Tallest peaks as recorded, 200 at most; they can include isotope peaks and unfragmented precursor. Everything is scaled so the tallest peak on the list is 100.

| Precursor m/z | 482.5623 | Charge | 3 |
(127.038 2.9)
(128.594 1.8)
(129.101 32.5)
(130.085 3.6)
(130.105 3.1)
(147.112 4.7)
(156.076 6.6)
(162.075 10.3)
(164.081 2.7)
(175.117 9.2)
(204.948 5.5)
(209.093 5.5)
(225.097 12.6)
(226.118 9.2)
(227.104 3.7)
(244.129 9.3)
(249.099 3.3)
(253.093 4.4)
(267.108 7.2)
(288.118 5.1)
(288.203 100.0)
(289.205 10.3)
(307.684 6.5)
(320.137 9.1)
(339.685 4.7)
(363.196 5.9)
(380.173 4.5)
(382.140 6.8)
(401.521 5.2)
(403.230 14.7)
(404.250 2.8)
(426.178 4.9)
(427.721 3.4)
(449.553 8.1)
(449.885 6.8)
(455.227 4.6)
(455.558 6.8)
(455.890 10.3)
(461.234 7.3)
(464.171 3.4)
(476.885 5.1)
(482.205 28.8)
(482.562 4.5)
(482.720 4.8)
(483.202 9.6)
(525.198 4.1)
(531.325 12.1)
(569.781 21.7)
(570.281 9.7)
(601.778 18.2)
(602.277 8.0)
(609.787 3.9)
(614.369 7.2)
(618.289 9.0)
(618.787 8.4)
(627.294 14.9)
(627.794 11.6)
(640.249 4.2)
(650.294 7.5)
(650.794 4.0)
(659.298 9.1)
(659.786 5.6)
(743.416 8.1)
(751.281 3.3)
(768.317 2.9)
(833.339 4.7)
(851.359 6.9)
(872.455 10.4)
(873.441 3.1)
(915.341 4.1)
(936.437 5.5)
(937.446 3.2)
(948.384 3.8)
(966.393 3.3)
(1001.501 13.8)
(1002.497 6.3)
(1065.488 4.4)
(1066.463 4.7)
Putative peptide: KN[Deamidated]HEEEM[Oxidation]KDLR
Conf.: 99%
Share of listed intensity explained: 45% | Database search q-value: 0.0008 | Protein: Keratin, type I cytoskeletal 10 (KRT10, P13645) | Organism: Homo sapiens | Stretches of unproven order: K1-N2
Assignments:
* 288.203 = y2
* 569.781 = y9-CH4SO^2
* 601.778 = y9^2
* 403.230 = y3
* 225.097 = int N[Deamidated]H-CO
* 531.325 = y4
* 289.205 = y2 isotope
* 570.281 = y9-CH4SO^2 isotope
* 244.129 = b2
* 175.117 = y1
* 226.118 = b2-H2O
* 320.137 = b5^2
* 602.277 = y9^2 isotope
* 267.108 = int HE
* 307.684 = y5-CH4SO^2
* 936.437 = y7
* 401.521 = y9^3
* 476.885 = prec-NH3^3
* 339.685 = y5^2
* 482.562 = prec^3
* 1065.488 = y8
* 253.093 = int N[Deamidated]H
* 227.104 = b2-NH3
* 249.099 = int HE-H2O
* 937.446 = y7 isotope
* 768.317 = b6

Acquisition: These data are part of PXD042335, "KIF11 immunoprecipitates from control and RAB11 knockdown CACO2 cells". The sample was prepared from Homo sapiens. enzyme=trypsin. The spectra come from Q Exactive HF, and fragmentation was by HCD.